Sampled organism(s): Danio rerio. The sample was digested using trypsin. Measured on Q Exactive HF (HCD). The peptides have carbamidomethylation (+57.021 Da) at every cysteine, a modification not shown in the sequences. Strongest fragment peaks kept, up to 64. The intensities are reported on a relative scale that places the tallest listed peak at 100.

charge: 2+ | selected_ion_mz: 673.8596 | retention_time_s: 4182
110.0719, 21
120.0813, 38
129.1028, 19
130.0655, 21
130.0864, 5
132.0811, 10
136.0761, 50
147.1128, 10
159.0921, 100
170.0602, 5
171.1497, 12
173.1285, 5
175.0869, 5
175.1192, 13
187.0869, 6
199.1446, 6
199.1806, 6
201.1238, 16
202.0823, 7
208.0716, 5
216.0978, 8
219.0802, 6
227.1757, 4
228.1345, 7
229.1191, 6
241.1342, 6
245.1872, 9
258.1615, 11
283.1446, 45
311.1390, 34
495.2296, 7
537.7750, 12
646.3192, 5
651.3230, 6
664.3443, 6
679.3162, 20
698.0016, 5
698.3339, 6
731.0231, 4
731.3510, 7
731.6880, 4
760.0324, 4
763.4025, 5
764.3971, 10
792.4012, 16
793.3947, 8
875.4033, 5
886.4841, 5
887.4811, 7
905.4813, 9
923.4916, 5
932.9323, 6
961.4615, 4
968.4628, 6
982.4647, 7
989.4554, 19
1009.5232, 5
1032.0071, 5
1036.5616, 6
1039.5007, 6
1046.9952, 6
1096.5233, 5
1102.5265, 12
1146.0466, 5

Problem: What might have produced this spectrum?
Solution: YFIEQGHNILL
Reliability: confident

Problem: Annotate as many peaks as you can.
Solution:
m/z 245.19: y2
m/z 923.49: y8
m/z 1036.56: y9
m/z 311.14: b2
m/z 875.40: b7
m/z 989.46: b8
m/z 495.23: b8++
m/z 1102.53: b9
m/z 227.18: y2-H2O
m/z 905.48: y8-H2O
m/z 283.14: a2
m/z 110.07: immonium H
m/z 120.08: immonium F
m/z 136.08: immonium Y

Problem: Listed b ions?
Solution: b2, b7, b8 and b9.

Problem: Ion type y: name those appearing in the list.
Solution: y2, y8 and y9.

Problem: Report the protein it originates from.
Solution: Aspartate aminotransferase, mitochondrial (got2a, Q7SYK7), residues 261 to 271; number of other genes with the same peptide: 1.